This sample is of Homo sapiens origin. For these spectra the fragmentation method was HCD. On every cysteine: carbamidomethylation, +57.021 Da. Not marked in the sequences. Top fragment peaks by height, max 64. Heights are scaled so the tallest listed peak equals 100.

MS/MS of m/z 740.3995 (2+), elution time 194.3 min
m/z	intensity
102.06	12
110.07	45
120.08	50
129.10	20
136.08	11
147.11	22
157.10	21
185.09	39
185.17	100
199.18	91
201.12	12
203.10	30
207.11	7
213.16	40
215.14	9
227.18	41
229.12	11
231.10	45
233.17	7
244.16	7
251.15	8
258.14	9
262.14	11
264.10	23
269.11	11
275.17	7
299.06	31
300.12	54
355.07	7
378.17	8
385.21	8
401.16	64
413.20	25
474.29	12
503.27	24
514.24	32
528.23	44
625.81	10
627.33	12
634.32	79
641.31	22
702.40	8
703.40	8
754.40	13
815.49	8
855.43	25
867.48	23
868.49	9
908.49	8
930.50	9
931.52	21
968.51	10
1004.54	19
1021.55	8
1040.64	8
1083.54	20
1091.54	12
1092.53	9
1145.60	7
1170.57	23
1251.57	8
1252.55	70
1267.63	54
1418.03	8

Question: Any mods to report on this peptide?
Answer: Modifications to report: none.

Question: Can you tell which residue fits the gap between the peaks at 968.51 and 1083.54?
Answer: Measured gap 115.03 versus residue mass 115.03: a match to aspartate (D).

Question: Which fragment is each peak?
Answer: 264.10 y2 +MN, 401.16 y3 +H, 514.24 y4 +L, 627.33 y5 +L, 855.43 y7 +DL, 968.51 y8 +L, 1083.54 y9 +D, 1170.57 y10 +S, 1267.63 y11 +P, 634.32 y11++, 213.16 b2 +VL, 625.81 y11-NH3++, 185.17 a2, 300.12 int(PSD), 413.20 int(LPSD), 528.23 int(PSDLD), 641.31 int(PSDLDL), 110.07 Imm-H

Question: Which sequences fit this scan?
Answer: VLPSDLDLLLHMN 99%

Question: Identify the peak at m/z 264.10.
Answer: m/z 264.10 is labelled y2, which refers to the last 2 residues (MN), charge 1+.

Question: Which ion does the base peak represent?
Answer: For m/z 185.17, the assignment is a2: the first 2 residues (VL), charge 1+, minus CO.

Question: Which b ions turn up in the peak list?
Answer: b2.